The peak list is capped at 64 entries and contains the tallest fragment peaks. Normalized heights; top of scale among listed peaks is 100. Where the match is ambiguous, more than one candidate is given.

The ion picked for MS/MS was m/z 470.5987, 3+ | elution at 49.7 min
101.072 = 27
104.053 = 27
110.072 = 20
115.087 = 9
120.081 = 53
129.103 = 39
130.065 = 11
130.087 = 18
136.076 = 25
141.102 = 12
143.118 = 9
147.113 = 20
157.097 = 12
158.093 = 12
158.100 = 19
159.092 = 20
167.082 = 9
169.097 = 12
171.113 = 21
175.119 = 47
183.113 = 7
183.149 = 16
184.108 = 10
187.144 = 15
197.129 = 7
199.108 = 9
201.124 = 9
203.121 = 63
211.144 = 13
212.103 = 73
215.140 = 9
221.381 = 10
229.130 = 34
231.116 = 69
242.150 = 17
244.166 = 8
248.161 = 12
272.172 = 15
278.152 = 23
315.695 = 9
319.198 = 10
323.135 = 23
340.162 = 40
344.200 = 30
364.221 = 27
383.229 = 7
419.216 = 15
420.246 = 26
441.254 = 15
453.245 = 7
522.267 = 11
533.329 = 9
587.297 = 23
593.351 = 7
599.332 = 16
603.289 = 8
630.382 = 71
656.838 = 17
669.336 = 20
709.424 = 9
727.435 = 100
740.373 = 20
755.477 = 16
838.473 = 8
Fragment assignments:
147.113  y1
248.161  y2
319.198  y3
420.246  y4
533.329  y5
630.382  y6
315.695  y6++
727.435  y7
364.221  y7++
231.116  b2
344.200  b3
441.254  b4
129.103  y1-H2O
130.087  y1-NH3
709.424  y7-H2O
838.473  y8-NH3
203.121  a2
340.162  int(PNQ)
383.229  int(PLTA)
453.245  int(IPNQ)
101.072  imm Q
104.053  imm M
Interpretation: MVIPNQPPLTATK, 99%
Precursor error: -0.4 ppm
Protein match: Lipoma-preferred partner (LPP, Q93052)
Species: Homo sapiens
Observed mass: 1408.774 Da
Order taken from the database: M1-V2, N5-Q6

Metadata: Taxonomy: Homo sapiens. The sample: material: kidney tissue; method: LC-MS/MS, Q Exactive HF. Digestion protease: trypsin. Fragmentation was done with HCD.